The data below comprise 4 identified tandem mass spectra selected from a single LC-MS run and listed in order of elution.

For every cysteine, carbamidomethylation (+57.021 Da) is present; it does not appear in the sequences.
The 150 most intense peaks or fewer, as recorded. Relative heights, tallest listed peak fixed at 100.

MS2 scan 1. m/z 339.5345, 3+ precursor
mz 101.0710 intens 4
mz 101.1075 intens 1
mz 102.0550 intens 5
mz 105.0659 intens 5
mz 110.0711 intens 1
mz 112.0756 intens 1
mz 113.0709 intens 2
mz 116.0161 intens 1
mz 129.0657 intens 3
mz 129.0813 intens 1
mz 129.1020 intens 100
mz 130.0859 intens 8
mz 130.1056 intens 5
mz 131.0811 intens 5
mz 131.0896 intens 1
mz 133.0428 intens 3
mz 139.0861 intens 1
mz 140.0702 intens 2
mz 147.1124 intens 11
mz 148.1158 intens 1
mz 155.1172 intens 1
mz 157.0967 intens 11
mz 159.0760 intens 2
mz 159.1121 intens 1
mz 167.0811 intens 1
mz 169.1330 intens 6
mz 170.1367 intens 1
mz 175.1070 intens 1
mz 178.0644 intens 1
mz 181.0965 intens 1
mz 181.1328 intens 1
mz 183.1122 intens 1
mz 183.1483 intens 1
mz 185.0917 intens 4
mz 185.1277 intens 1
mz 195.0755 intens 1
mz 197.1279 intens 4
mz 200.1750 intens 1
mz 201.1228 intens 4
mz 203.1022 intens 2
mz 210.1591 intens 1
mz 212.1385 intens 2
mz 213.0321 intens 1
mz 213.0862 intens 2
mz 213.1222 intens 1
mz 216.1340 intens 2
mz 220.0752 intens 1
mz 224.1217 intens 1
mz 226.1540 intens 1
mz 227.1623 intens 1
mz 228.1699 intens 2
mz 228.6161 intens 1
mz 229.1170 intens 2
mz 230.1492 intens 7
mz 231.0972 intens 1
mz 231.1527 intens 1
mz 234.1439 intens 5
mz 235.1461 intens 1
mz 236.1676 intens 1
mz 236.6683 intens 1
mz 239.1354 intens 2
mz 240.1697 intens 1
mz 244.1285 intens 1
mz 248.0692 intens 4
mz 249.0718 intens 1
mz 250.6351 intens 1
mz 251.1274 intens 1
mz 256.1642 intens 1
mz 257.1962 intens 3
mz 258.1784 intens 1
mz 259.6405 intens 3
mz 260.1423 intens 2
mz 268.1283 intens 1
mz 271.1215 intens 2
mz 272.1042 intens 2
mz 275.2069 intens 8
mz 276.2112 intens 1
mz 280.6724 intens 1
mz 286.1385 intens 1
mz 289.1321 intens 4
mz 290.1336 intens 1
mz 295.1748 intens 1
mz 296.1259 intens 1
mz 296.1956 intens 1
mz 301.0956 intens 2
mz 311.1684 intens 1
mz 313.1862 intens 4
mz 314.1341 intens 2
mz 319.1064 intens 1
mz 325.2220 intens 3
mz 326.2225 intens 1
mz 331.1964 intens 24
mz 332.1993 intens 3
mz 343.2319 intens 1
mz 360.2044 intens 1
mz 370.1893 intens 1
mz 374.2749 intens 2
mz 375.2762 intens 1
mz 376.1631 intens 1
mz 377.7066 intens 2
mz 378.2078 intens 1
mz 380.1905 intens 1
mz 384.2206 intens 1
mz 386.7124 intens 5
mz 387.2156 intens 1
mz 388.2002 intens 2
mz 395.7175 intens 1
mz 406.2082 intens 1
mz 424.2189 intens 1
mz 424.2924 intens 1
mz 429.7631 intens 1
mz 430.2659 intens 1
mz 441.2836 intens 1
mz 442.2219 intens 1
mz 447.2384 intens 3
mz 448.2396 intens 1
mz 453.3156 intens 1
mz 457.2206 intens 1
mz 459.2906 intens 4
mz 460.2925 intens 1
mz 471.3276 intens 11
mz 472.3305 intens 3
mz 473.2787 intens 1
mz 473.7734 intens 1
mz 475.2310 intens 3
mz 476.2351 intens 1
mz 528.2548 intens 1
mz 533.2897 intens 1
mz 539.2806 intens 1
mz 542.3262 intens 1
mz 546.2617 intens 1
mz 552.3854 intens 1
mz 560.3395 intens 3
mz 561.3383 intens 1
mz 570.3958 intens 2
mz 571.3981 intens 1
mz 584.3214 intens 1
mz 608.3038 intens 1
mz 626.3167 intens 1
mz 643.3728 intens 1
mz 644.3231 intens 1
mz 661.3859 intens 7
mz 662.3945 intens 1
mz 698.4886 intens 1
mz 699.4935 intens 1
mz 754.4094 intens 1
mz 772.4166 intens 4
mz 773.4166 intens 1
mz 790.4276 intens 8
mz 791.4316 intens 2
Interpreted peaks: 147.1124 = y1; 275.2069 = y2; 374.2749 = y3; 471.3276 = y4; 236.1676 = y4++; 570.3958 = y5; 698.4886 = y6; 429.7631 = y7++; 473.2787 = y8++; 159.0760 = b2; 319.1064 = b3; 129.1020 = y1-H2O; 130.0859 = y1-NH3; 257.1962 = y2-H2O; 258.1784 = y2-NH3; 453.3156 = y4-H2O; 301.0956 = b3-H2O; 528.2548 = b5-H2O; 131.0811 = a2; 101.1075 = imm. K; 133.0428 = imm. C(cam); 130.1056 = y1-H2O isotope; 131.0896 = y1-NH3 isotope; 148.1158 = y1 isotope; 236.6683 = y4++ isotope; 276.2112 = y2 isotope; 375.2762 = y3 isotope; 430.2659 = y7++ isotope; 472.3305 = y4 isotope; 571.3981 = y5 isotope; 699.4935 = y6 isotope
Top candidate: ASCKVPVKK
Reliability: confident
Precursor mass error: -3.1 ppm
Intensity explained: 44%
Bonds covered: 8 of 8
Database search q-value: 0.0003
Stretches of unproven order: none

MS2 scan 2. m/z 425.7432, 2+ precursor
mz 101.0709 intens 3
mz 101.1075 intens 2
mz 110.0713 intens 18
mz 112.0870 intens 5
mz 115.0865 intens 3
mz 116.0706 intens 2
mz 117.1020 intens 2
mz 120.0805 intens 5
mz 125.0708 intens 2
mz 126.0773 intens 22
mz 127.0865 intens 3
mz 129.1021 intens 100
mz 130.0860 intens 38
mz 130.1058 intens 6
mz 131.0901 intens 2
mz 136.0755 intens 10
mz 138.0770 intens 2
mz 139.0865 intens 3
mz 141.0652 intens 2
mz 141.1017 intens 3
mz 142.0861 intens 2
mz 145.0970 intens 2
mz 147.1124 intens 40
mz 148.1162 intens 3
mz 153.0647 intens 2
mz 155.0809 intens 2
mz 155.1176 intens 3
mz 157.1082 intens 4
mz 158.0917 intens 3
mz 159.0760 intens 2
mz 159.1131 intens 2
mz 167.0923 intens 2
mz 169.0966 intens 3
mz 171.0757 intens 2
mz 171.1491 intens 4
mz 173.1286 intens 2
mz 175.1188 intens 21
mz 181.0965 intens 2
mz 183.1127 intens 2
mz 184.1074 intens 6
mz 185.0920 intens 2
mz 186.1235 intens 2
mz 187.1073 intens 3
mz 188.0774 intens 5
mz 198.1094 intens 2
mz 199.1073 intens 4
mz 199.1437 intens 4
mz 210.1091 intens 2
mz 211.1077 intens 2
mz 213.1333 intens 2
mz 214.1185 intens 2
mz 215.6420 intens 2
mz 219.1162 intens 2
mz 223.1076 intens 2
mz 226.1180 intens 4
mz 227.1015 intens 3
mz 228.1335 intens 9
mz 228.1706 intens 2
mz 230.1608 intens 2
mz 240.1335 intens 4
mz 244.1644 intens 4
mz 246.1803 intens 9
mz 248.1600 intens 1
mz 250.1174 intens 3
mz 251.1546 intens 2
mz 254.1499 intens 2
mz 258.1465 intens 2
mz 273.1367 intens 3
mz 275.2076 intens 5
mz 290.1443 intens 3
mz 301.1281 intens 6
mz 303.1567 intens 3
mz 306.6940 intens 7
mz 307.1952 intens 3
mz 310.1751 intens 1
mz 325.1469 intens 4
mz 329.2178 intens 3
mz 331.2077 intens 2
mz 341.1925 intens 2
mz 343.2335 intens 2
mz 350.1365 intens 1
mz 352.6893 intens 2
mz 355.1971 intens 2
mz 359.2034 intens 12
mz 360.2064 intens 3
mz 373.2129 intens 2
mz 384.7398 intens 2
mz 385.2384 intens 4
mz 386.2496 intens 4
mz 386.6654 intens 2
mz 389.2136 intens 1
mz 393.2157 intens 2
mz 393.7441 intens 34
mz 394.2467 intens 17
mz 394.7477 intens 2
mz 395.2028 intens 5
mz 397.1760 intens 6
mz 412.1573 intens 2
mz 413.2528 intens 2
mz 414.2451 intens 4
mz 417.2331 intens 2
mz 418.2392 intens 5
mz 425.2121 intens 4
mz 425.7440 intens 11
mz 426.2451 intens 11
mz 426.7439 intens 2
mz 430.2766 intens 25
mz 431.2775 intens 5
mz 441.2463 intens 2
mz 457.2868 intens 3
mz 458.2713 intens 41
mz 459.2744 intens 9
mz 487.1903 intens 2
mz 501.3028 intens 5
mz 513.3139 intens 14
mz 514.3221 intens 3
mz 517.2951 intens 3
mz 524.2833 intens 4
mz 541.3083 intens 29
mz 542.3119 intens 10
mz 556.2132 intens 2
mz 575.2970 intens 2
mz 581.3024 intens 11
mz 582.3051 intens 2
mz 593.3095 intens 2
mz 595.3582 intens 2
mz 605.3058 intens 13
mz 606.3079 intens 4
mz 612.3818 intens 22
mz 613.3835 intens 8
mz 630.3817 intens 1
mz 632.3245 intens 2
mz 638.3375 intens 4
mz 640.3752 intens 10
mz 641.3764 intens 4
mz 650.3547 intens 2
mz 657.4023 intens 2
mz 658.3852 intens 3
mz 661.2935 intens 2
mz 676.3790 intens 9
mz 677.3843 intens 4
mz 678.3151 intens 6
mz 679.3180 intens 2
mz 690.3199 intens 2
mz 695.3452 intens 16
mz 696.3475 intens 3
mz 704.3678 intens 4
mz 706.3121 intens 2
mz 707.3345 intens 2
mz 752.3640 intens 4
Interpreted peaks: 147.1124 = y1; 246.1803 = y2; 393.2157 = y3; 359.2034 = b3; 458.2713 = b4; 605.3058 = b5; 303.1567 = b5++; 704.3678 = b6; 352.6893 = b6++; 129.1021 = y1-H2O; 130.0860 = y1-NH3; 228.1706 = y2-H2O; 329.2178 = y3-CH4SO; 630.3817 = y6-CH4SO; 341.1925 = b3-H2O; 441.2463 = b4-NH3; 541.3083 = b5-CH4SO; 640.3752 = b6-CH4SO; 230.1608 = a2; 331.2077 = a3; 430.2766 = a4; 676.3790 = a6; 393.7441 = p-CH4SO++; 417.2331 = p-NH3++; 425.7440 = p++; 101.1075 = imm. K; 112.0870 = imm. R-NH3; 130.1058 = y1-H2O isotope; 131.0901 = y1-NH3 isotope; 148.1162 = y1 isotope; 360.2064 = b3 isotope; 394.2467 = p-CH4SO++ isotope; 394.7477 = p-CH4SO++ 2nd isotope; 426.2451 = p++ isotope; 426.7439 = p++ 2nd isotope; 431.2775 = a4 isotope; 459.2744 = b4 isotope; 542.3119 = b5-CH4SO isotope; 606.3079 = b5 isotope; 641.3764 = b6-CH4SO isotope; 677.3843 = a6 isotope
Top candidate: RTTVM[Oxidation]VK
Reliability: fairly confident
Precursor mass error: -2.8 ppm
Intensity explained: 53%
Bonds covered: 4 of 6
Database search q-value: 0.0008
Stretches of unproven order: R1-T3

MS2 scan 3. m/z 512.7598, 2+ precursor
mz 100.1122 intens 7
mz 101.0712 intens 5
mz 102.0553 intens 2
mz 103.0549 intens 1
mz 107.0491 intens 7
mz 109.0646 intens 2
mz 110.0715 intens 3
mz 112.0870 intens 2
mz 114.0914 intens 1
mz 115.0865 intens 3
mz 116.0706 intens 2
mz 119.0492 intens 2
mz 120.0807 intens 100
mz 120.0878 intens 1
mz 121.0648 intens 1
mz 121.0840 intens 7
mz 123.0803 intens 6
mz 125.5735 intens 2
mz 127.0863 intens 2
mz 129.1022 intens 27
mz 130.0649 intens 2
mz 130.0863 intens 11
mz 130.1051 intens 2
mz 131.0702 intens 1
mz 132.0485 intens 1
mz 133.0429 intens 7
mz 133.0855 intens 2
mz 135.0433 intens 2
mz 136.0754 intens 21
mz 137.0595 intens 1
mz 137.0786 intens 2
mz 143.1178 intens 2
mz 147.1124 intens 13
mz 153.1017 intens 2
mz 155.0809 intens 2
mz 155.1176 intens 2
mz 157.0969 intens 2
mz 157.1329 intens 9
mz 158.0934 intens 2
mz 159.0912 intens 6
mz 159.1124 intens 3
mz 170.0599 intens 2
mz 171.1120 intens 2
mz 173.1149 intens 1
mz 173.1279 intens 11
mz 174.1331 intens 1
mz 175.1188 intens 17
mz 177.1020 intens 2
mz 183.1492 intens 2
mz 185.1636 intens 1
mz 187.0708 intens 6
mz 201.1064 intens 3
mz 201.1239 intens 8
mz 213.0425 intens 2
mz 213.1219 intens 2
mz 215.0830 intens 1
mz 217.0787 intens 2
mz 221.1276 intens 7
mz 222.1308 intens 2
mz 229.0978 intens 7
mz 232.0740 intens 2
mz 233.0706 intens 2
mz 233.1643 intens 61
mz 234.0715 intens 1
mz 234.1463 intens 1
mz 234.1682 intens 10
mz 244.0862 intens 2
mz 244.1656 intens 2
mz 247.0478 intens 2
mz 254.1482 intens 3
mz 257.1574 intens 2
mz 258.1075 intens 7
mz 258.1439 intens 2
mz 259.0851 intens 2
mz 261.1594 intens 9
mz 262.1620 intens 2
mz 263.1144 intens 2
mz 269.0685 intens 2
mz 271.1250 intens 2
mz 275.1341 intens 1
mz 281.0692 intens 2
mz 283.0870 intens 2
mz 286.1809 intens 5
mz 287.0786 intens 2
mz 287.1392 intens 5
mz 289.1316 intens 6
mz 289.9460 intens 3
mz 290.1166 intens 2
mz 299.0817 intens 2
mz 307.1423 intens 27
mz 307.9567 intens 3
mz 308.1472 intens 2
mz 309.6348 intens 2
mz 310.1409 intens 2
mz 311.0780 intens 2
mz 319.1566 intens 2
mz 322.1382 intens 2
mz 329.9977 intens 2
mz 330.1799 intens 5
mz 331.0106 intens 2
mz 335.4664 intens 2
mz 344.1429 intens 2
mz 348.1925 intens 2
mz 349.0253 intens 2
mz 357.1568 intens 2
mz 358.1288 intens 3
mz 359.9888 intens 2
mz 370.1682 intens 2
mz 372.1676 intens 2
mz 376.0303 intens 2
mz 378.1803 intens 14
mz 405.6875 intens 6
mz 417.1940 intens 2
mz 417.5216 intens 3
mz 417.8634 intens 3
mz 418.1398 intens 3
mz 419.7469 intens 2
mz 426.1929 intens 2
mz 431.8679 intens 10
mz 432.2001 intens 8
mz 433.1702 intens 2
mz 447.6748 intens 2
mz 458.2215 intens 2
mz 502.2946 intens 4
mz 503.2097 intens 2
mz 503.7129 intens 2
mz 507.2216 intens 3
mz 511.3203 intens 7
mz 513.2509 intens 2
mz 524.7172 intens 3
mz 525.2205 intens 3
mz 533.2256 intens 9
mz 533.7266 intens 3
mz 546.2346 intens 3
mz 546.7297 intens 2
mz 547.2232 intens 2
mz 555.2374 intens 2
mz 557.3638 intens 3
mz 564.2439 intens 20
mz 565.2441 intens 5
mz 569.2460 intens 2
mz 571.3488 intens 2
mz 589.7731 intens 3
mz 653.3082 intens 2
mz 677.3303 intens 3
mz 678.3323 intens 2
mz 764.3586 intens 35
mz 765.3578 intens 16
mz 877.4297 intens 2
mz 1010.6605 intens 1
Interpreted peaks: 147.1124 = y1; 307.1423 = y2; 378.1803 = y3; 507.2216 = y4; 564.2439 = y5; 677.3303 = y6; 764.3586 = y7; 261.1594 = b2; 348.1925 = b3; 129.1022 = y1-H2O; 130.0863 = y1-NH3; 289.1316 = y2-H2O; 290.1166 = y2-NH3; 546.2346 = y5-H2O; 330.1799 = b3-H2O; 233.1643 = a2; 143.1178 = internal LG-CO; 171.1120 = internal LG; 173.1279 = internal IS-CO; 187.0708 = internal GE; 201.1239 = internal IS; 232.0740 = internal AC; 258.1075 = internal GEA; 258.1439 = internal SLG; 418.1398 = internal GEAC; 102.0553 = imm. E; 120.0807 = imm. F; 133.0429 = imm. C(cam); 121.0840 = imm. F isotope; 130.1051 = y1-H2O isotope; 174.1331 = internal IS-CO isotope; 234.1682 = a2 isotope; 262.1620 = b2 isotope; 308.1472 = y2 isotope; 565.2441 = y5 isotope; 678.3323 = y6 isotope; 765.3578 = y7 isotope
Top candidate: FISLGEACK
Reliability: confident
Precursor mass error: -0.8 ppm
Intensity explained: 57%
Bonds covered: 7 of 8
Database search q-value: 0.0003
Stretches of unproven order: F1-I2

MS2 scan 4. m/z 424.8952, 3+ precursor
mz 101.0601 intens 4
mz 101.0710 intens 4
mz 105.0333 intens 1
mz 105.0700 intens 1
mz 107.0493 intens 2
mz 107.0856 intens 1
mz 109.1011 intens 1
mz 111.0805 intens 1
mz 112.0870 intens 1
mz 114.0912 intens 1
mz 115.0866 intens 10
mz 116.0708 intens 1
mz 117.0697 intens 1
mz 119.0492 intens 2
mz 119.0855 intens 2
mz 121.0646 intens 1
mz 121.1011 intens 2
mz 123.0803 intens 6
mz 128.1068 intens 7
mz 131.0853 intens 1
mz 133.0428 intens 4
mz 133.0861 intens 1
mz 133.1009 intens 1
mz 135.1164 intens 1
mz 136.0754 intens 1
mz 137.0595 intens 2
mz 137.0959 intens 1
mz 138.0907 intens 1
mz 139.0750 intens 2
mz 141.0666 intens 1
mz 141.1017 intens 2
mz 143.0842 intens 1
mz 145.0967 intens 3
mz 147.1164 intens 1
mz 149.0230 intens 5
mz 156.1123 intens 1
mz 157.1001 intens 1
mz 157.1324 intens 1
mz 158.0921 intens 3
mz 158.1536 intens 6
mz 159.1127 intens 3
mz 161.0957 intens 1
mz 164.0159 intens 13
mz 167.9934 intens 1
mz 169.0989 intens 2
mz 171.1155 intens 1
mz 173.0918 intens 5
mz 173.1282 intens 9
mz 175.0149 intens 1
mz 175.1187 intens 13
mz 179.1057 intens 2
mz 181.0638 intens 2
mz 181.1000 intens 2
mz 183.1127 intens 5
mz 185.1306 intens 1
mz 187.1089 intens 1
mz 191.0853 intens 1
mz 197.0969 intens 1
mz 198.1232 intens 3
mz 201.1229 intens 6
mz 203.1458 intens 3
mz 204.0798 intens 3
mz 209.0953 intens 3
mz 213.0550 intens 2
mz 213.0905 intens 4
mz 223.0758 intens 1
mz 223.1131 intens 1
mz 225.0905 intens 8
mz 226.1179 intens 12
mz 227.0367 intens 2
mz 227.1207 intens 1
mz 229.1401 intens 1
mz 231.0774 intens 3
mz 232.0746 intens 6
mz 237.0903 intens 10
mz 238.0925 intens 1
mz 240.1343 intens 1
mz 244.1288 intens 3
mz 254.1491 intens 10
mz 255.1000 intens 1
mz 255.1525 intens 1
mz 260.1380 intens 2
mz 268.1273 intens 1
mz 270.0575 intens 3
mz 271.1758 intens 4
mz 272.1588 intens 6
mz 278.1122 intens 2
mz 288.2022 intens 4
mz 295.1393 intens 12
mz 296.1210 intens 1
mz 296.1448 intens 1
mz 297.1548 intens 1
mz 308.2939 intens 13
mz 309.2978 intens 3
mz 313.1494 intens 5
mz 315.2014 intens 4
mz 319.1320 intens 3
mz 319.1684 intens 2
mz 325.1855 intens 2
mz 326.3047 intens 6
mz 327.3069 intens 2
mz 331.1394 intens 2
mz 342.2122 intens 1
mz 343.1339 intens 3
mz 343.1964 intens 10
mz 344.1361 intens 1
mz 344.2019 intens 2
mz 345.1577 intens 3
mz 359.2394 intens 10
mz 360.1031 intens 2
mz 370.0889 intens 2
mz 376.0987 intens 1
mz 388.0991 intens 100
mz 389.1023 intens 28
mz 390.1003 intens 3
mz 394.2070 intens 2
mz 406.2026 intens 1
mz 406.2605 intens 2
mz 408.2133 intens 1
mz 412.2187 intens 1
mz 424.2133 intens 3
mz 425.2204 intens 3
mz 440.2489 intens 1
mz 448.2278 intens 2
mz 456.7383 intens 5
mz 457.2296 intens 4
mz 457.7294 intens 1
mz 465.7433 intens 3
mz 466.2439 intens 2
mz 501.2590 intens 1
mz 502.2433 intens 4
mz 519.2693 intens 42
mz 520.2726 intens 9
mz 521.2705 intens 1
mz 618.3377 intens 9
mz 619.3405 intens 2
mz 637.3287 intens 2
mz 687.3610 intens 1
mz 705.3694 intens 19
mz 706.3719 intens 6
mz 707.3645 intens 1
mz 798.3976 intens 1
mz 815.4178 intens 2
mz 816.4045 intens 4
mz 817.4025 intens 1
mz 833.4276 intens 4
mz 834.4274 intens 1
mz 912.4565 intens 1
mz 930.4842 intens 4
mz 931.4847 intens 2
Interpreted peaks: 175.1187 = y1; 288.2022 = y2; 359.2394 = y3; 519.2693 = y4; 260.1380 = y4++; 618.3377 = y5; 705.3694 = y6; 833.4276 = y7; 930.4842 = y8; 465.7433 = y8++; 501.2590 = y9++; 201.1229 = b2; 272.1588 = b3; 343.1964 = b4; 440.2489 = b5; 158.0921 = y1-NH3; 271.1758 = y2-NH3; 342.2122 = y3-NH3; 502.2433 = y4-NH3; 687.3610 = y6-H2O; 815.4178 = y7-H2O; 816.4045 = y7-NH3; 408.2133 = y7-H2O++; 456.7383 = y8-H2O++; 457.2296 = y8-NH3++; 183.1127 = b2-H2O; 254.1491 = b3-H2O; 325.1855 = b4-H2O; 637.3287 = b7-H2O; 173.1282 = a2; 315.2014 = a4; 226.1179 = internal TAA-H2O; 240.1343 = internal AAP; 244.1288 = internal TAA; 295.1393 = internal PQS-H2O; 297.1548 = internal APQ; 313.1494 = internal PQS; 345.1577 = internal CAL; 412.2187 = internal PQSV; 101.0710 = imm. Q; 112.0870 = imm. R-NH3; 133.0428 = imm. C(cam); 227.1207 = internal TAA-H2O isotope; 255.1525 = b3-H2O isotope; 296.1448 = internal PQS-H2O isotope; 344.2019 = b4 isotope; 457.7294 = y8-NH3++ isotope; 466.2439 = y8++ isotope; 520.2726 = y4 isotope; 619.3405 = y5 isotope; 706.3719 = y6 isotope; 817.4025 = y7-NH3 isotope; 834.4274 = y7 isotope; 931.4847 = y8 isotope
Top candidate: VTAAPQSVCALR
Reliability: confident
Precursor mass error: -1.4 ppm
Intensity explained: 43%
Bonds covered: 10 of 11
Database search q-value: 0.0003
Stretches of unproven order: V1-T2

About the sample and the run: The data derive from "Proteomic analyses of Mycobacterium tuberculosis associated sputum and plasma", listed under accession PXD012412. The study's record names Mycobacterium tuberculosis and Homo sapiens. Proteomic survey of sputum and blood plasma from people with active tuberculosis, latent tuberculosis and healthy individuals, aiming to find biomarkers that distinguish infection outcomes. Recorded for this sample: material: blood plasma; extract: FASP tryptic digest. The peptides result from digestion with trypsin. Peptides were fragmented with HCD and the spectra were recorded on Q Exactive.